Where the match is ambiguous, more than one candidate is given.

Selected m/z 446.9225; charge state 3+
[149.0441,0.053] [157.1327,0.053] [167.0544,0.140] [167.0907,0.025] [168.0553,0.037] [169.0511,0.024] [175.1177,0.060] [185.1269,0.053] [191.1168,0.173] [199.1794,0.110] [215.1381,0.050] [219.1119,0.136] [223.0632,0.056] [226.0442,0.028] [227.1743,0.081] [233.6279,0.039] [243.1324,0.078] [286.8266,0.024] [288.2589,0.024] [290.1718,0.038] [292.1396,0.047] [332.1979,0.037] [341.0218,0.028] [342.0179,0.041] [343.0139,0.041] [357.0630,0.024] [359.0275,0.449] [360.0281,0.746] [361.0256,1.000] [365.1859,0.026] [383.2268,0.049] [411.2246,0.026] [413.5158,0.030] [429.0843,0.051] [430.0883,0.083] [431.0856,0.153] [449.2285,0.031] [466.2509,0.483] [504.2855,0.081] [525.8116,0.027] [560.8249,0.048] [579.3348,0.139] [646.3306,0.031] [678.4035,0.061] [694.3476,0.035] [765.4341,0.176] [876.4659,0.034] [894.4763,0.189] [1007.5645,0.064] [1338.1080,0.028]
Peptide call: FAILESVLPH(cam)R (0.75) or none of these (0.25)
Ions assigned: y1 at 175.12, a2 at 191.12, b2 at 219.11, y3^2 at 233.63, y4^2 at 290.17, b3 at 332.20, y6^2 at 383.23, y3-NH3 at 449.23, y3 at 466.25, y8^2 at 504.29, y9^2 at 560.82, y4 at 579.33, y5 at 678.40, y6 at 765.43, y7-H2O at 876.47, y7 at 894.48, y8 at 1007.56

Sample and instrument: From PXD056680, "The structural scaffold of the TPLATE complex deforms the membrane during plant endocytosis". The material is from Arabidopsis thaliana. The proteins underwent trypsin digestion.